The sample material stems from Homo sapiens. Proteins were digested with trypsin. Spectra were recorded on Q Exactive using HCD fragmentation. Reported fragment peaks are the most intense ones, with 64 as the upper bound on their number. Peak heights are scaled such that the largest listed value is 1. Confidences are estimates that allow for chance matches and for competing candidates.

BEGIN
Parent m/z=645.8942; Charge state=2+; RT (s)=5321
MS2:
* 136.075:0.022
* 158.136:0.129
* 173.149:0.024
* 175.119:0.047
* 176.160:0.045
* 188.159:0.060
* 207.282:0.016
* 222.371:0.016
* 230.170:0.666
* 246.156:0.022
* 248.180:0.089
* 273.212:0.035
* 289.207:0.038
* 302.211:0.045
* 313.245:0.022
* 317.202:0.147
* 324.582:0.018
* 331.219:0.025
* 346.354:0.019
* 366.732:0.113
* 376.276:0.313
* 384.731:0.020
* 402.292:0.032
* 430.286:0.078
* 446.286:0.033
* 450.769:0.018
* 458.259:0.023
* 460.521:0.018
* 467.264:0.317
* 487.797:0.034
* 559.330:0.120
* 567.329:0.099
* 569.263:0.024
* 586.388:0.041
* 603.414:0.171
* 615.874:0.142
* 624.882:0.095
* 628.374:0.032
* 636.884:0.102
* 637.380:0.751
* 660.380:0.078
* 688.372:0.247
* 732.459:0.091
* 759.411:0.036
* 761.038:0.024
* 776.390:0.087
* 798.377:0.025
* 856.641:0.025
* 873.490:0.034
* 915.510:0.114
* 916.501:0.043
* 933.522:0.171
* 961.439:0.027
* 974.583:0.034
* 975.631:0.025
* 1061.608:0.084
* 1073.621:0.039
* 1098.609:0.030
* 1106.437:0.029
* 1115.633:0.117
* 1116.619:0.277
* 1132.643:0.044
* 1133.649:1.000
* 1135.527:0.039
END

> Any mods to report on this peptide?
Yes. Present: a TMT 6/10/11-plex tag on the N-terminus and a TMT 6/10/11-plex tag on K7.

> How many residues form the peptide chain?
The peptide is 7 residues long.

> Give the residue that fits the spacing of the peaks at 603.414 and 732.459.
The distance between the peaks is 129.045, which fits the residue mass of glutamate (E), 129.043.

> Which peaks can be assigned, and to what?
- cleaved tag, 230.170
- a1, 289.207
- b1, 317.202
- y4^2, 366.732
- y1, 376.276
- a2, 402.292
- b2, 430.286
- b6^2, 458.259
- y6^2, 487.797
- b3, 559.330
- y3-NH3, 586.388
- y3, 603.414
- precursor-H2O^2, 636.884
- precursor-NH3^2, 637.380
- a4, 660.380
- b4, 688.372
- y4, 732.459
- b5, 759.411
- b6, 915.510
- y6, 974.583

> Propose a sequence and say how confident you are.
[TMT6plex]-SLEEARK[TMT6plex] (probable)